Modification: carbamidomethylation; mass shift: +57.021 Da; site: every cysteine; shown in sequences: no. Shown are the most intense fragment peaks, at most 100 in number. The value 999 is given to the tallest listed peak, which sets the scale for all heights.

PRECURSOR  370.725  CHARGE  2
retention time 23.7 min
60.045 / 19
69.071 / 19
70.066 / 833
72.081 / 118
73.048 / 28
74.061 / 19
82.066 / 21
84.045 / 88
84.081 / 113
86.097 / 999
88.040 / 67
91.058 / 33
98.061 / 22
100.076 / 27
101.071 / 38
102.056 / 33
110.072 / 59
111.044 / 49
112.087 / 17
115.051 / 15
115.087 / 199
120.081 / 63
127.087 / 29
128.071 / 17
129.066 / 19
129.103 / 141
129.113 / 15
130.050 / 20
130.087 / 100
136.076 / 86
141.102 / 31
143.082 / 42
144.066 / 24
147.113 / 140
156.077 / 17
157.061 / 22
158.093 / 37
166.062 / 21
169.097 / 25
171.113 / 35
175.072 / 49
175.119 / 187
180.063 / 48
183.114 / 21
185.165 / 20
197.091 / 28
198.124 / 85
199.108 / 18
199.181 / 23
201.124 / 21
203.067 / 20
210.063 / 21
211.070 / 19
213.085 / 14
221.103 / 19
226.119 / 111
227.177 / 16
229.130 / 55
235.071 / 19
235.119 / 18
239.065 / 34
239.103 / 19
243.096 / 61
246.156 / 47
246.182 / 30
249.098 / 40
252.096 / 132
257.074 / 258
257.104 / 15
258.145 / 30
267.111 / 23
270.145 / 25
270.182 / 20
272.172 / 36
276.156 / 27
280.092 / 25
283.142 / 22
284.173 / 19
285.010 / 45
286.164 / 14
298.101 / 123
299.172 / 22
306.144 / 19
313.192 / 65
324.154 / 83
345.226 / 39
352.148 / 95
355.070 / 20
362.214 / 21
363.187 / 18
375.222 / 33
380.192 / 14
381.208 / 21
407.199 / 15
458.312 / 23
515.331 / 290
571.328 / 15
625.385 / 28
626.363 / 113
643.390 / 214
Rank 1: PQGLVAR
Chance of being right: 99%
Modifications: none | Matched intensity: 51% | Backbone bonds with an ion: 6 of 6 | Protein: Large ribosomal subunit protein uL16 (rpl-10L, Q09533) | Protein positions: 122-128 | Taxon: Caenorhabditis elegans | Stretches of unproven order: none
Ion assignments: 175.119: y1, 246.156: y2, 345.226: y3, 458.312: y4, 515.331: y5, 643.390: y6, 226.119: b2, 283.142: b3, 158.093: y1-NH3, 229.130: y2-NH3, 626.363: y6-NH3, 198.124: a2, 362.214: precursor-NH3++, 171.113: GL internal, 270.182: GLV internal, 299.172: QGL internal, 70.066: imm P, 72.081: imm V, 84.045: imm Q-NH3, 86.097: imm L/I, 101.071: imm Q, 112.087: imm R-NH3, 129.113: imm R

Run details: The study covers Caenorhabditis elegans and Homo sapiens. Proteolytic enzyme: trypsin. Peptides were fragmented with HCD and the spectra were recorded on Q Exactive HF.